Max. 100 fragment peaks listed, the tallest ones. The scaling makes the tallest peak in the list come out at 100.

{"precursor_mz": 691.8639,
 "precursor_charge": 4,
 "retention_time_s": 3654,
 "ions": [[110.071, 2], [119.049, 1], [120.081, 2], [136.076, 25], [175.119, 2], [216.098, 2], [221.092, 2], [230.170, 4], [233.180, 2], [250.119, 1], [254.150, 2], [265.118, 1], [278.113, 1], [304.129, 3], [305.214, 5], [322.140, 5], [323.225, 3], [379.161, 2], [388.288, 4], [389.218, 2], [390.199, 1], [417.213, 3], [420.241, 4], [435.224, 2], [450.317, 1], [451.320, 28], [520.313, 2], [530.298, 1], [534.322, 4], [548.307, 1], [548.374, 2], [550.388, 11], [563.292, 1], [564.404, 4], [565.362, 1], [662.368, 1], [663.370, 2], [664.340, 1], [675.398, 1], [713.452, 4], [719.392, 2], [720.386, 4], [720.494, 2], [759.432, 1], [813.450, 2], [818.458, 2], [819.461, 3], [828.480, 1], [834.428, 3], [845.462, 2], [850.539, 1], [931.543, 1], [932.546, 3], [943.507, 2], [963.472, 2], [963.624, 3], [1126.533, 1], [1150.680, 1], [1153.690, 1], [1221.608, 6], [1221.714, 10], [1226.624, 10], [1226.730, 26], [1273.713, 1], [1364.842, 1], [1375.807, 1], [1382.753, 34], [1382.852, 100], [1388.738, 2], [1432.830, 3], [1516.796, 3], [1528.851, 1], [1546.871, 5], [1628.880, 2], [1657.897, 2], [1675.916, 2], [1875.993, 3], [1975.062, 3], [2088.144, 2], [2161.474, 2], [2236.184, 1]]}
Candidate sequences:
1. YGTLIYTNYENGK[TMTpro]DDYVK[TMTpro] (0.99)
Molecular formula: C114[13C]14H192N24[15N]4O39
Precursor mass error: +0.4 ppm
Matched intensity: 29%
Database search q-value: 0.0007
Organism: Rattus norvegicus
Neutral mass: 2763.426 Da
Annotated peaks:
m/z 451.320: y1
m/z 136.076: imm Y
m/z 550.388: y2
m/z 1546.871: y8
m/z 305.214: intact tag
m/z 322.140: b3
m/z 720.386: internal GK[TMTpro]DD
m/z 713.452: y3
m/z 417.213: b4-18
m/z 304.129: b3-18
m/z 1432.830: y7
m/z 1675.916: y9
m/z 435.224: b4
m/z 943.507: y5
m/z 520.313: a5
m/z 221.092: b2
m/z 1657.897: y9-18
m/z 379.161: internal YTN
m/z 530.298: b5-18
m/z 828.480: y4
m/z 1528.851: y8-18
m/z 548.307: b5
m/z 1375.807: y6

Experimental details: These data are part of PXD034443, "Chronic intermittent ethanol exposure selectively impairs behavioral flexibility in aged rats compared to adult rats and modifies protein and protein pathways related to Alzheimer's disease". Organism of origin: Rattus norvegicus. Experimental condition: material: hippocampus; time: young adult (8 weeks old at start); tmt mix: ethanol gavage and water gavage rats; fraction: 23. Peptides were generated by digestion with trypsin. Mass spectrometer: Q Exactive HF.